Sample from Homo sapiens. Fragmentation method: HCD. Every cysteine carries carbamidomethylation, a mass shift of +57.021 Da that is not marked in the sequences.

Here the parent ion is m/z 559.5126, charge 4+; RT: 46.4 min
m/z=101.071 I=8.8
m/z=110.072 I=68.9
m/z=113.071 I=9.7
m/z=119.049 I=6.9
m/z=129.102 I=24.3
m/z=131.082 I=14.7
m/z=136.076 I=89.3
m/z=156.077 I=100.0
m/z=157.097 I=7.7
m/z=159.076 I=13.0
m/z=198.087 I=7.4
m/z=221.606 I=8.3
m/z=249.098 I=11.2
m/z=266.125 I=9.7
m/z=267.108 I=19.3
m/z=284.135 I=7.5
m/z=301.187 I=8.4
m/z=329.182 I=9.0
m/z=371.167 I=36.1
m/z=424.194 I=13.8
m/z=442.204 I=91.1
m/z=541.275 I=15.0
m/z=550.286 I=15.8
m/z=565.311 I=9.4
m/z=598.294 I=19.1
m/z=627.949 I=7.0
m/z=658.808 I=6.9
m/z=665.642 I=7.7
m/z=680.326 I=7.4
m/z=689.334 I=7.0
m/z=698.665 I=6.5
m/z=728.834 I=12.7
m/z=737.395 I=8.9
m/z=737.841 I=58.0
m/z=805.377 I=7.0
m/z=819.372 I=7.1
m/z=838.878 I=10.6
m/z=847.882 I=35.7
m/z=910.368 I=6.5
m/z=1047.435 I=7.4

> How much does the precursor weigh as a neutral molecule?
2234.021 Da, from (m/z − 1.00728) × 4.

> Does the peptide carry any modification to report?
Nope.

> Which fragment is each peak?
imm Q at 101.071; imm H at 110.072; GV-CO internal at 129.102; a(2) at 131.082; imm Y at 136.076; y(1) at 156.077; GV internal at 157.097; b(2) at 159.076; b(3)-H2O at 198.087; y(4)(2+) at 221.606; y(2)-H2O at 266.125; y(2)-NH3 at 267.108; y(2) at 284.135; a(4) at 301.187; b(4) at 329.182; y(3) at 371.167; y(4)-H2O at 424.194; y(4) at 442.204; y(5) at 541.275; b(12)(2+) at 550.286; b(6) at 565.311; y(6) at 598.294; b(14)(2+) at 680.326; b(15)-H2O(2+) at 728.834; b(8) at 737.395; b(15)(2+) at 737.841; b(16)(2+) at 819.372; b(17)-H2O(2+) at 838.878; b(17)(2+) at 847.882

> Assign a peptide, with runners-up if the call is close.
GTGLVHTAPAHGMEDYGVASQH
Estimated probability: 0.99